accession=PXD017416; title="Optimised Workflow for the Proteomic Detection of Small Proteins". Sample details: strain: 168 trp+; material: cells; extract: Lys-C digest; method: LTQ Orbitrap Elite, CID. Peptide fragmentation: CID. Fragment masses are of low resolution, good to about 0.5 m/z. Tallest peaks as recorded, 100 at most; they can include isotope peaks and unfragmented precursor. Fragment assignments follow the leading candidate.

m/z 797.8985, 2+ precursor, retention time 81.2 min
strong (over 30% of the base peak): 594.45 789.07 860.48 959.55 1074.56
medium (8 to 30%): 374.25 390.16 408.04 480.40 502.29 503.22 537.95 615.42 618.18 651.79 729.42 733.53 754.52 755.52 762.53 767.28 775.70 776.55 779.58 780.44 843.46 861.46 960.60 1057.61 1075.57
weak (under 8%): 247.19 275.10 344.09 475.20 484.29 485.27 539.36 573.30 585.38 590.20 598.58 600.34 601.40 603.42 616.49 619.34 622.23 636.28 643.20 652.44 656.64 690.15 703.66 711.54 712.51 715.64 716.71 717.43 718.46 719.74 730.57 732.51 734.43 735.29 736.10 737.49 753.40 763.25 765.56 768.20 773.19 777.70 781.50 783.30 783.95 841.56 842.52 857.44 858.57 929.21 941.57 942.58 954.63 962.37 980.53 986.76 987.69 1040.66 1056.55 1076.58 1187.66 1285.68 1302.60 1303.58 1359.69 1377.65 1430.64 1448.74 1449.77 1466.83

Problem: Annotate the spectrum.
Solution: 374.25 y3 +RAK, 502.29 y4 +Q, 615.42 y5 +L, 729.42 y6 +N, 860.48 y7 +M, 959.55 y8 +V, 480.40 y8²⁺, 1074.56 y9 +D, 537.95 y9²⁺, 1187.66 y10 +I, 594.45 y10²⁺, 1302.60 y11 +D, 651.79 y11²⁺, 733.53 y12²⁺ +Y, 408.04 b3 +EYD, 636.28 b5 +ID, 735.29 b6 +V, 980.53 b8 +MN, 1377.65 b11 +LQR, 484.29 y4-H2O, 843.46 y7-NH3, 942.58 y8-NH3, 1056.55 y9-H2O, 1057.61 y9-NH3, 1285.68 y11-NH3, 275.10 b2-H2O, 390.16 b3-H2O, 618.18 b5-H2O, 962.37 b8-H2O, 1359.69 b11-H2O, 1430.64 b12-H2O, 789.07 precursor-H2O²⁺, 619.34 b5-H2O 13C, 730.57 y6 13C, 736.10 b6 13C, 861.46 y7 13C, 960.60 y8 13C, 1075.57 y9 13C, 1303.58 y11 13C

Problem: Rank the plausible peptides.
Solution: EYDIDVMNLQRAK [99%]

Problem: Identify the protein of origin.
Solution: NADH dehydrogenase (ahpF, P42974), residues 275 to 287.

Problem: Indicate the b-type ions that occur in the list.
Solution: b3, b5, b6, b8 and b11.

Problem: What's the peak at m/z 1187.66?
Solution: At m/z 1187.66: y10, corresponding to the last 10 residues (IDVMNLQRAK), charge 1+.